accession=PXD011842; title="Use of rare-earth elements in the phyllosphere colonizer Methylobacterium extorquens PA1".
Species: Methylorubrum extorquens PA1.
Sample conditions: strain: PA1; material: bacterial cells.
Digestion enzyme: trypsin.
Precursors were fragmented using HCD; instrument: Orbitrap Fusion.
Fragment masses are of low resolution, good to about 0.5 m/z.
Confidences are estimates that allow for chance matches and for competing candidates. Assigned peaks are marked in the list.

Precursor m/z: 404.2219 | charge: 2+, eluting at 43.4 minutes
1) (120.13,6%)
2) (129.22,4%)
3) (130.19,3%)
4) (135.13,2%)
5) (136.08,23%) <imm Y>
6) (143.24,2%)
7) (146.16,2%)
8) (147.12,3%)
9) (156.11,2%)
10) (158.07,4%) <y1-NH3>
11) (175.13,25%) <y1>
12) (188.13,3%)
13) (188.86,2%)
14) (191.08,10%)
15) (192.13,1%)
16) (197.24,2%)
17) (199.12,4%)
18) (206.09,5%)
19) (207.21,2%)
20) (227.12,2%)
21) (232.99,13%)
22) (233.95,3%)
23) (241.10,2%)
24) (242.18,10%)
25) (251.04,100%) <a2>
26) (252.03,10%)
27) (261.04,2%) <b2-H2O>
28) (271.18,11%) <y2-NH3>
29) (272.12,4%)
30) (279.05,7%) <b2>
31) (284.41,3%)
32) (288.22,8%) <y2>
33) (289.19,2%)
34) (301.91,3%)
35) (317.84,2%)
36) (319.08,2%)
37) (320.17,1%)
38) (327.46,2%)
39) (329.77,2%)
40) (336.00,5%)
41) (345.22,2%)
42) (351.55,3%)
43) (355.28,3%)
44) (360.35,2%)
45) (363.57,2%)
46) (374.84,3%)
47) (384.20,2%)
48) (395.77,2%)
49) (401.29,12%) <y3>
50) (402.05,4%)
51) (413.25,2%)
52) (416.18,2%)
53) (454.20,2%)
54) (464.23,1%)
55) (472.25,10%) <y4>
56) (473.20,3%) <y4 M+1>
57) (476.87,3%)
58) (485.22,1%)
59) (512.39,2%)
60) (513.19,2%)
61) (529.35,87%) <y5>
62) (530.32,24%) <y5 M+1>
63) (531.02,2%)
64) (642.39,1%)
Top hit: DYGAIIR
P(correct): 99%
Modifications: none
Calculated monoisotopic mass: 806.4287 Da
Error: +0.7 ppm
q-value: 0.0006
From protein: Histidinol dehydrogenase (hisD, A0AAX3WNW1)
Order not fixed by the main ion series: D1-Y2